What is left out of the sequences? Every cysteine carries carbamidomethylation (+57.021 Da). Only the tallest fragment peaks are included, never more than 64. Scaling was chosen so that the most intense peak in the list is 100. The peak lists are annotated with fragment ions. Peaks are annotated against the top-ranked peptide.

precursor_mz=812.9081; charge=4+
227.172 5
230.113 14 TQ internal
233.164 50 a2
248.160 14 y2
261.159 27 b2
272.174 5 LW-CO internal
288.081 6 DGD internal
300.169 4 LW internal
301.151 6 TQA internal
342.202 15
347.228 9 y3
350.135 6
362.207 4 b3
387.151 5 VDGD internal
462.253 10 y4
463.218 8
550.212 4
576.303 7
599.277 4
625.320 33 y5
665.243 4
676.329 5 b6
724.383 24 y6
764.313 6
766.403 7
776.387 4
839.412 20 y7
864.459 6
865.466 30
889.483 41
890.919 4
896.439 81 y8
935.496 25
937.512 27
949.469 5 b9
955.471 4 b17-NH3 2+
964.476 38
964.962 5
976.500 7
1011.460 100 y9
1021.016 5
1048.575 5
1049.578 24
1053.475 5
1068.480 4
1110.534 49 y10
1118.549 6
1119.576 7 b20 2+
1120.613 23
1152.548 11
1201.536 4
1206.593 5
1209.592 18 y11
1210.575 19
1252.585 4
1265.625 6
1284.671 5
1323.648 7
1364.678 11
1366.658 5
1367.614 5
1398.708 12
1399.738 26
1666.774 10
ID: IFTQADVSSHNKPDSLWIVVDGDVYDVTK
Confidence: confident
Other contenders: none
Mods: none
Chemical formula: C146H222N36O48
Theoretical neutral mass: 3247.6037 Da
Cleavages seen: 14 of 28
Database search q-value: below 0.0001
Protein match: Cytochrome b5 heme-binding domain-containing protein (SMACR_08743, A0A8S9A0V0)
Residues: 4-32
Observed mass: 3247.603 Da
Looks chimeric with: LLDYALAVETVTTSK/2 at m/z 812.45, with 342.202 [b3], 576.303 [b5], 864.459 [y8], 935.496 [y9]

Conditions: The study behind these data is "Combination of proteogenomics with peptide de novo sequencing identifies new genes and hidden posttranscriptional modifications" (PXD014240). Sample species: Sordaria macrospora. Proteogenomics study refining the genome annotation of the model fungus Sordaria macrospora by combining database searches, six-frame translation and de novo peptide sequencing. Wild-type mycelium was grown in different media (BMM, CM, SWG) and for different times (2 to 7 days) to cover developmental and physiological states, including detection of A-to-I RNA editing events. Conditions of this sample: strain: R19027 (wild type); genotype: wild type; genome: PRJNA391581; material: mycelium; time: 7 days; medium: BMM liquid medium; method: trypsin digestion, pH 8. Cleaved with trypsin.